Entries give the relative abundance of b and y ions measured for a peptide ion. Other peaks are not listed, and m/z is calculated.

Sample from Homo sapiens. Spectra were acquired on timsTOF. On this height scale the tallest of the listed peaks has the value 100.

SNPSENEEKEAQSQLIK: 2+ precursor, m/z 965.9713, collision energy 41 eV
787.467 <100%> y7
515.210 <77%> b5
916.510 <68%> y8
1044.605 <49%> y9
588.372 <48%> y5
1416.733 <38%> y12
1144.475 <33%> b10

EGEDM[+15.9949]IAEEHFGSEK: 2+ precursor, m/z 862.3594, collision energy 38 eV
762.297 <100%> b7
578.176 <83%> b5
420.209 <75%> y4
704.336 <73%> y6
691.260 <70%> b6
431.141 <62%> b4
833.379 <55%> y7
1033.458 <39%> y9
1146.543 <36%> y10
567.277 <31%> y5
1293.578 <29%> y11
962.421 <28%> y8

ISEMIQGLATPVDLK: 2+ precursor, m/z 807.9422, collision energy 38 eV
330.166 <100%> b3
913.535 <75%> y9
461.206 <71%> b4
702.349 <59%> b6
1041.594 <55%> y10
672.393 <53%> y6
571.345 <48%> y5
872.455 <45%> b8
375.224 <41%> y3
1154.678 <37%> y11
759.371 <32%> b7
943.492 <27%> b9
743.430 <23%> y7
574.291 <21%> b5
856.514 <15%> y8
1355.688 <14%> b13
1044.539 <14%> b10
1285.718 <13%> y12

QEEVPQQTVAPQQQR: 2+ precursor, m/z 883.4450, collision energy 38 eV
387.151 <100%> b3
1055.559 <51%> y9
486.219 <45%> b4
727.385 <43%> y6
1039.505 <36%> b9
1280.671 <36%> y11
1183.618 <33%> y10
940.437 <32%> b8
656.347 <27%> y5
1508.782 <26%> y13
1110.543 <22%> b10